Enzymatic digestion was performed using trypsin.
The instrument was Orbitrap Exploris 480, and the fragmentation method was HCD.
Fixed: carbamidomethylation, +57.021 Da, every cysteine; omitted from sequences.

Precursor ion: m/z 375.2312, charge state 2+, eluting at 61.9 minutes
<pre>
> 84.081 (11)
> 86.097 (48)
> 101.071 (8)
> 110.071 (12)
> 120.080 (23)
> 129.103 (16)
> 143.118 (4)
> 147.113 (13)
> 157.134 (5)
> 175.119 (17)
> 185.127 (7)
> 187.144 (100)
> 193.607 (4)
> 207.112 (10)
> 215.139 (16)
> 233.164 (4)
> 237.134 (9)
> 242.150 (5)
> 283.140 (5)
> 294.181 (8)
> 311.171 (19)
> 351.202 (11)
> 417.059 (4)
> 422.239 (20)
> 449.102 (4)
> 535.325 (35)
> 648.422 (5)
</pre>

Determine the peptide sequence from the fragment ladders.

With a charge of 2+, the precursor at m/z 375.2312 amounts to 748.448 Da as a neutral molecule.

y series, read from the C-terminus, starting from water plus a proton (19.018):
y1 147.113: +128.095 = K
y2 294.181: +147.068 = F
y3 351.202: +57.021 = G
y4 422.239: +71.037 = A
y5 535.325: +113.086 = L/I
Remainder from the last y ion to MH+: 214.13 = a gap that could be L/I + T

That gives <214.13>LAGFK; these steps do not settle the rest. L is written for L/I.

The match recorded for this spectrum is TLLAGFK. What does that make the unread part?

The gap of 214.13 is TL, calculated 214.132.
The whole peptide comes to 748.448 Da, against 748.448 measured.

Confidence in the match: high
Fragment matches: 187.144 -> a2, 86.097 -> imm L/I, 535.325 -> y5, 120.080 -> imm F, 422.239 -> y4, 129.103 -> y1-H2O, 215.139 -> b2, 147.113 -> y1, 351.202 -> y3, 84.081 -> imm K-NH3, 294.181 -> y2, 185.127 -> internal LA, 157.134 -> internal LA-CO, 242.150 -> internal LAG